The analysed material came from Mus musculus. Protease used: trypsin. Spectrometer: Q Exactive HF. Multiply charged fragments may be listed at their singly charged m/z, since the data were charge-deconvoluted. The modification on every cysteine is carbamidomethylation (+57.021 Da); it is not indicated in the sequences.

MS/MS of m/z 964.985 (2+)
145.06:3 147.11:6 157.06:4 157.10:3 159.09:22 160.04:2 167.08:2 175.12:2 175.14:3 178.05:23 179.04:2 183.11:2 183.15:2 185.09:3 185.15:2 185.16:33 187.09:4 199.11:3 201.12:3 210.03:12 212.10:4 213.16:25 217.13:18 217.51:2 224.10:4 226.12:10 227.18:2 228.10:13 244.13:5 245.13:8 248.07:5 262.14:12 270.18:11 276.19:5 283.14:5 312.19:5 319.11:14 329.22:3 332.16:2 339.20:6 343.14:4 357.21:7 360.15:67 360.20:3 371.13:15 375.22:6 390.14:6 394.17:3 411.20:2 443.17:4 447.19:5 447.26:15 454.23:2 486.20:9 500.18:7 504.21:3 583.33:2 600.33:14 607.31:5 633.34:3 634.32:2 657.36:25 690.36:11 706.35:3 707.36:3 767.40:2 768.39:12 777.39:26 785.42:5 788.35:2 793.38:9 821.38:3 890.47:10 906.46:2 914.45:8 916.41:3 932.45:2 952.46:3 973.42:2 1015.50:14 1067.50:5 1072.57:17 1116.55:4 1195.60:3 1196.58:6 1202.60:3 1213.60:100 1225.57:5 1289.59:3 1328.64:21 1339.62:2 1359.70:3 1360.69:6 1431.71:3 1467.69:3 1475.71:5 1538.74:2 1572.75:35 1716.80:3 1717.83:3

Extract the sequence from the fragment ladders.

The 2+ precursor ion, m/z 964.985, has neutral mass 1927.955 Da.

Start at 19.018 (water plus a proton) and follow the y series from the C-terminus:
y1 147.11: +128.09 = K
y2 262.14: +115.03 = D
y3 375.22: +113.08 = L/I
y5 600.33: +225.11 = maybe P + Q; order not shown
y6 657.36: +57.03 = G
y7 785.42: +128.06 = Q
y? 1116.55: +331.13 = a gap (residues unknown)
y? 1213.60: +97.05 = P
y? 1328.64: +115.04 = D
y? 1475.71: +147.07 = F
y? 1572.75: +97.04 = P
y? 1716.80: +144.05 = maybe G + S; order not shown
The gap from the last y ion to the whole peptide (MH+) is 212.16, which corresponds to maybe L/I + V; order not shown

b fragments, read from the N-terminus, starting with one proton (1.007):
b2 213.16: +212.15 = maybe L/I + V; order not shown
b3 270.18: +57.02 = G
b4 357.21: +87.03 = S
b? 914.45: +557.24 = a gap (residues unknown)
b? 1015.50: +101.05 = T

Joining the ladders at b 914.45 and y 1116.55: 101.03 = T
Joining the ladders at b 1015.50 and y 785.42: 129.05 = E

From these steps alone: <212.15>GSPFDPTTEQG<225.11>LDK. L = Leu or Ile.

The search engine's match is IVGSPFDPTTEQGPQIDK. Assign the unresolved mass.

IV accounts for the 212.15 gap (calc. 212.152).
PQ accounts for the 225.11 gap (calc. 225.111).
Whole peptide: calculated 1927.953 Da, measured 1927.955.

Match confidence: 99%
Identified fragments:
| m/z | ion |
|---|---|
| 147.11 | y1 |
| 262.14 | y2 |
| 375.22 | y3 |
| 600.33 | y5 |
| 657.36 | y6 |
| 785.42 | y7 |
| 1116.55 | y10 |
| 1213.60 | y11 |
| 607.31 | y11^2+ |
| 1328.64 | y12 |
| 1475.71 | y13 |
| 1572.75 | y14 |
| 1716.80 | y16 |
| 213.16 | b2 |
| 270.18 | b3 |
| 357.21 | b4 |
| 914.45 | b9 |
| 1015.50 | b10 |
| 244.13 | y2-18 |
| 767.40 | y7-18 |
| 768.39 | y7-17 |
| 1195.60 | y11-18 |
| 1196.58 | y11-17 |
| 821.38 | y15-18^2+ |
| 339.20 | b4-18 |
| 583.33 | b6-18 |
| 185.16 | a2 |
| 329.22 | a4 |
| 145.06 | GS internal |
| 157.10 | VG internal |
| 167.08 | SP-18 internal |
| 185.09 | SP internal |
| 199.11 | PT internal |
| 217.13 | PF-28 internal |
| 226.12 | PQ internal |
| 245.13 | PF internal |
| 283.14 | QGP internal |
| 332.16 | SPF internal |
| 360.15 | PFD internal |
| 411.20 | QGPQ internal |
| 447.19 | SPFD internal |
| 454.23 | PQID internal |